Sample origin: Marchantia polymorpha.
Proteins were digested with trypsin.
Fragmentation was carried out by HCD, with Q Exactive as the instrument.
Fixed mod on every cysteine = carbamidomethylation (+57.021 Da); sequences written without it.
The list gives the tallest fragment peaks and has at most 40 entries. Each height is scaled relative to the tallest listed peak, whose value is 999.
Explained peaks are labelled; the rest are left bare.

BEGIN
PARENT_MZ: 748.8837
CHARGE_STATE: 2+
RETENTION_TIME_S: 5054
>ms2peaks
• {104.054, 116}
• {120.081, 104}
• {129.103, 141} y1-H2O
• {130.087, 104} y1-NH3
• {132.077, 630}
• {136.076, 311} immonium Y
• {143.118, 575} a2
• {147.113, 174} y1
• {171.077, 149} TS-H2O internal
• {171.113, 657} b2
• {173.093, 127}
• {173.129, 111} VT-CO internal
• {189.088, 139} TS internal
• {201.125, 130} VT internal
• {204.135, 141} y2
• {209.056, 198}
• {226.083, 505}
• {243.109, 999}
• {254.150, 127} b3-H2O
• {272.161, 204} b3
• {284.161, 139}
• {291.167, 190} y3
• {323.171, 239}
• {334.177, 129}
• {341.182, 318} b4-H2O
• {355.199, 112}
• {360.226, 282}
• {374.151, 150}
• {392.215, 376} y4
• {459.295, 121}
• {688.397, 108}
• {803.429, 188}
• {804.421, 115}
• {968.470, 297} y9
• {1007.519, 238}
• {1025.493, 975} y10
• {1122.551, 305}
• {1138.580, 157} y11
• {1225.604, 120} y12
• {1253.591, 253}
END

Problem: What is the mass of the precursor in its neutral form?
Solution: The expression (m/z − 1.00728) × 2 evaluates to 1495.753 Da.

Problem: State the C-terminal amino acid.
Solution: Lysine, K.

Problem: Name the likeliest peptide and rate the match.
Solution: AVTSLGGYEQVTSGK 99%

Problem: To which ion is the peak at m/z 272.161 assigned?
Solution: Identity of m/z 272.161: b3 - the first 3 residues (AVT), charge 1+.

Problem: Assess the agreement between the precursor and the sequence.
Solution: Calculation gives m/z 748.8832, hence an error of +0.7 ppm.